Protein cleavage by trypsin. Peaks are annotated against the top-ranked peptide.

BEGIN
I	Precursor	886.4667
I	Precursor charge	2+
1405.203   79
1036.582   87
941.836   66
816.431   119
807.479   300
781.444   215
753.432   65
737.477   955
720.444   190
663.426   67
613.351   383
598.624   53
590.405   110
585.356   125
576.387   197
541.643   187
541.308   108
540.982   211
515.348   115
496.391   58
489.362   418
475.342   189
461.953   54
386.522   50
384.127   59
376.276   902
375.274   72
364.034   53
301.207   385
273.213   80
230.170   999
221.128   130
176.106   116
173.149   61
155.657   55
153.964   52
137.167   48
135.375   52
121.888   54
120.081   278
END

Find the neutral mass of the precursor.
By the relation M = (m/z − 1.00728) × 2, M is 1770.919 Da.

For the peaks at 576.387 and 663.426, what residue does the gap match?
The step is 87.039; serine (S) has residue mass 87.032 and matches it.

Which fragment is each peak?
y1 = 376.276; y2 = 475.342; y3 = 576.387; y4 = 663.426; y5 = 720.444; y6 = 807.479; y8 = 1036.582; cleaved tag = 230.170

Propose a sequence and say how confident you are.
(tmt)-GSM(ox)SQTQSGSTVK(tmt) (high)

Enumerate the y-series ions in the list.
y1, y2, y3, y4, y5, y6 and y8.

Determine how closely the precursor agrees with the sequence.
Computed m/z 886.4667, giving 0.0 ppm error.

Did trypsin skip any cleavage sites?
None present.